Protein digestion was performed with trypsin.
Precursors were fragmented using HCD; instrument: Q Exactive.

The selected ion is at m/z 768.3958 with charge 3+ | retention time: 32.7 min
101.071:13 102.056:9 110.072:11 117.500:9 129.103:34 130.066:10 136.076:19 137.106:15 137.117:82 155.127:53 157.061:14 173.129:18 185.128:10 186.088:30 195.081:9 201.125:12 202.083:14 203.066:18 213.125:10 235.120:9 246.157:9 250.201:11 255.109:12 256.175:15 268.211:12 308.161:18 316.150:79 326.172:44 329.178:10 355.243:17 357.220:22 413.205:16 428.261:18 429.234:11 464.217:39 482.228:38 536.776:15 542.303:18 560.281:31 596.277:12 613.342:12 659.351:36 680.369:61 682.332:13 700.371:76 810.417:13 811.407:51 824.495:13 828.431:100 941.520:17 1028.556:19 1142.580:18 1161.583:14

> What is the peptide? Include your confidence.
SDILK(+8)DPPSEANSIQSANATTK(+8)
Assignment confidence: 0.99

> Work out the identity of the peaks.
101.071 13 imm(Q)
102.056 9 imm(E)
110.072 11 unassigned
117.500 9 unassigned
129.103 34 unassigned
130.066 10 unassigned
136.076 19 unassigned
137.106 15 unassigned
137.117 82 y1-18
155.127 53 y1
157.061 14 unassigned
173.129 18 int. SI-28
185.128 10 unassigned
186.088 30 int. AN
195.081 9 unassigned
201.125 12 int. SI
202.083 14 int. NS
203.066 18 b2
213.125 10 unassigned
235.120 9 unassigned
246.157 9 unassigned
250.201 11 int. LK(+8)
255.109 12 unassigned
256.175 15 y2
268.211 12 unassigned
308.161 18 unassigned
316.150 79 b3
326.172 44 unassigned
329.178 10 unassigned
355.243 17 unassigned
357.220 22 y3
413.205 16 unassigned
428.261 18 y4
429.234 11 b4
464.217 39 unassigned
482.228 38 int. PPSEA
536.776 15 b10-18^2+
542.303 18 y5
560.281 31 unassigned
596.277 12 unassigned
613.342 12 y6
659.351 36 unassigned
680.369 61 b6
682.332 13 unassigned
700.371 76 y7
810.417 13 y8-18
811.407 51 y8-17
824.495 13 unassigned
828.431 100 y8
941.520 17 y9
1028.556 19 y10
1142.580 18 y11
1161.583 14 b11